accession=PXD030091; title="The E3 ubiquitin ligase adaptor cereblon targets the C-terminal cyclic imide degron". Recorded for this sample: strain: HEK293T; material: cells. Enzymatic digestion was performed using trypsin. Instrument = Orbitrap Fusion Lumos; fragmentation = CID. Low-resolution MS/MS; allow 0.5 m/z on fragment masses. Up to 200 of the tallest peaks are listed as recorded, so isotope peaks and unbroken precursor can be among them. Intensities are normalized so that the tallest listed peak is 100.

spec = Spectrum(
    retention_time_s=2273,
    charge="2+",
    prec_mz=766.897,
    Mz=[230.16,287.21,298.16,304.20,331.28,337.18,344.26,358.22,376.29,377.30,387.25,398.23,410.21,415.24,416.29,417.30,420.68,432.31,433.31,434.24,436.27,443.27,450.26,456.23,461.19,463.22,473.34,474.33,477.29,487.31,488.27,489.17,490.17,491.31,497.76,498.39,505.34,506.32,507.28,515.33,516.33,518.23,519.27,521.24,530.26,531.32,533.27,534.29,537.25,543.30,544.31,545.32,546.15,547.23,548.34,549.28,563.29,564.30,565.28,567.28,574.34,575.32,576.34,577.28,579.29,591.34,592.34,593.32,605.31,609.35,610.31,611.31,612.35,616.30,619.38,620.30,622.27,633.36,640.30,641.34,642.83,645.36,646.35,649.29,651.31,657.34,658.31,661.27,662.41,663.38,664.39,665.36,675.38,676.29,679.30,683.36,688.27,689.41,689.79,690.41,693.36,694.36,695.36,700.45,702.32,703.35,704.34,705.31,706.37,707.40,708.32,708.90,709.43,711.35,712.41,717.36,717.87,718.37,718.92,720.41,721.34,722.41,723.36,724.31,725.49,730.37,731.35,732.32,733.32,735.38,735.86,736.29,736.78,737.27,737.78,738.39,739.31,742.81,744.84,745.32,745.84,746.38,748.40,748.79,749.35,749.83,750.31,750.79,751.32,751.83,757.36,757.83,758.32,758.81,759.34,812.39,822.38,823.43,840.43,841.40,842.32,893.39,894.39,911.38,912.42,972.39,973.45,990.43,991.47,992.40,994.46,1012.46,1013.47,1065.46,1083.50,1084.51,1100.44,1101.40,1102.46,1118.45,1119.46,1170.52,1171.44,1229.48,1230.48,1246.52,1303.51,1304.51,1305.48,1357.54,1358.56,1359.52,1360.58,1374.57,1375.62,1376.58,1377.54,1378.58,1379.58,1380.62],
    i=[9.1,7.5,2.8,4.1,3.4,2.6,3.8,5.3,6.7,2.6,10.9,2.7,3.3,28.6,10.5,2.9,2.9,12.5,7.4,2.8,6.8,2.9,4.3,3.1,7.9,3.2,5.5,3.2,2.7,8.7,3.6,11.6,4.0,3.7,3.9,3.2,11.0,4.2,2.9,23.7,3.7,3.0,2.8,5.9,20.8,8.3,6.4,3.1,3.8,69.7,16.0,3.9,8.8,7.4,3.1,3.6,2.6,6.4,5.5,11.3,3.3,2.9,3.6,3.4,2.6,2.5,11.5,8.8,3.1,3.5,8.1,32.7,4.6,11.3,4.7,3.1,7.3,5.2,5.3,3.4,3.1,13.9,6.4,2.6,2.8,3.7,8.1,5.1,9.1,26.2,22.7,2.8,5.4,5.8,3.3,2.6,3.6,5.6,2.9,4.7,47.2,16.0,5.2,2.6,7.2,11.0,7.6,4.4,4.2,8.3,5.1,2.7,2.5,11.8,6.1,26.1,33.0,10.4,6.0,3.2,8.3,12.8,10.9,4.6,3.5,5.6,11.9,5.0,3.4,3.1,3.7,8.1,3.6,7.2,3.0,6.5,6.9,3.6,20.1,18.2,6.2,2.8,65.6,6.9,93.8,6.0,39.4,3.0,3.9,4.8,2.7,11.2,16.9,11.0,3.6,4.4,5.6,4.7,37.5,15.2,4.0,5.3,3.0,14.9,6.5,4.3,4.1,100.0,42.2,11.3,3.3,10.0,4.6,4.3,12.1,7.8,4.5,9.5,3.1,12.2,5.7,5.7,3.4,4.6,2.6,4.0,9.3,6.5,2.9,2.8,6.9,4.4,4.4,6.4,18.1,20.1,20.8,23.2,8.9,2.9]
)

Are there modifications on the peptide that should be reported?
Yes. Mods: a TMT 6/10/11-plex tag on the N-terminus.

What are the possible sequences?
* (tmt)-GQQPAEATASTSR (confidence 99%)

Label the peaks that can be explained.
287.21 (b1), 387.25 (a2), 398.23 (b2-NH3), 415.24 (b2), 416.29 (b2 iso1), 450.26 (y4), 515.33 (a3), 521.24 (y5), 543.30 (b3), 544.31 (b3 iso1), 605.31 (y6-NH3), 640.30 (b4), 675.38 (y7-H2O), 676.29 (y7-NH3), 683.36 (a5), 693.36 (y7), 711.35 (b5), 712.41 (b5 iso1), 757.83 (prec-H2O++), 840.43 (b6), 841.40 (b6 iso1), 911.38 (b7), 912.42 (b7 iso1), 990.43 (y10), 991.47 (y10 iso1), 994.46 (b8-H2O), 1012.46 (b8), 1013.47 (b8 iso1), 1083.50 (b9), 1084.51 (b9 iso1), 1118.45 (y11), 1119.46 (y11 iso1), 1170.52 (b10), 1171.44 (b10 iso1)